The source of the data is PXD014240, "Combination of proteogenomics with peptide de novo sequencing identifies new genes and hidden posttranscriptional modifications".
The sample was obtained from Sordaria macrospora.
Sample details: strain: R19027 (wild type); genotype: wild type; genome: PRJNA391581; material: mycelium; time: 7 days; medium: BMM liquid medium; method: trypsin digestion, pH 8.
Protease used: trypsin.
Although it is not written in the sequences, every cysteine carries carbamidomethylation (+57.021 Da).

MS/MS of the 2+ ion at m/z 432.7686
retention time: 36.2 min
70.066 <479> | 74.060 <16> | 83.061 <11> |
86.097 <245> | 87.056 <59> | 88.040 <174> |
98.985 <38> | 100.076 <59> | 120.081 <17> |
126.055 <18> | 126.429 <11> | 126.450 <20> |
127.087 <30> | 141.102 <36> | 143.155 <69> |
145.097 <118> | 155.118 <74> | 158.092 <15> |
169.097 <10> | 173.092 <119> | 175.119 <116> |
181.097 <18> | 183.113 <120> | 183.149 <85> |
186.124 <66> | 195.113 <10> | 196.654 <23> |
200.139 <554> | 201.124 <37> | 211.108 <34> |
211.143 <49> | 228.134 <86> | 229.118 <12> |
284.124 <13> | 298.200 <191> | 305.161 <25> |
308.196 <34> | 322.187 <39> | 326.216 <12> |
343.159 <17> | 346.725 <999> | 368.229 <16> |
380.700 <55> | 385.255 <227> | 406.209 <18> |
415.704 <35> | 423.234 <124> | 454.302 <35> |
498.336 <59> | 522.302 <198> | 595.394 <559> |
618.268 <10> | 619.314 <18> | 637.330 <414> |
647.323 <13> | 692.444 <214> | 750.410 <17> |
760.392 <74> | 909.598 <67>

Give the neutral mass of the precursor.
By the relation M = (m/z − 1.00728) × 2, M is 863.523 Da.

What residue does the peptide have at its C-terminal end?
The residue is arginine (R).

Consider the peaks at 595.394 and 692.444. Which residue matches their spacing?
It works out to 97.050, which fits proline (P) (residue mass 97.053).

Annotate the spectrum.
70.066 is Imm-P, 74.060 is Imm-T, 86.097 is Imm-L/I, 145.097 is a2, 158.092 is y1-NH3, 173.092 is b2, 175.119 is y1, 183.149 is int PI-CO, 195.113 is int PP, 211.143 is int PI, 298.200 is y5++, 308.196 is int PPI, 346.725 is y6++, 368.229 is y3-NH3, 385.255 is y3, 498.336 is y4, 595.394 is y5, 692.444 is y6

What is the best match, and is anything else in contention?
ATPPIPIR
P(correct): 99%
Other possibilities: none close
Probable second peptide in the scan: NLDVTFR (2+), giving 228.134 is b2, 322.187 is y2, 343.159 is b3, 423.234 is y3, 522.302 is y4, 637.330 is y5, 750.410 is y6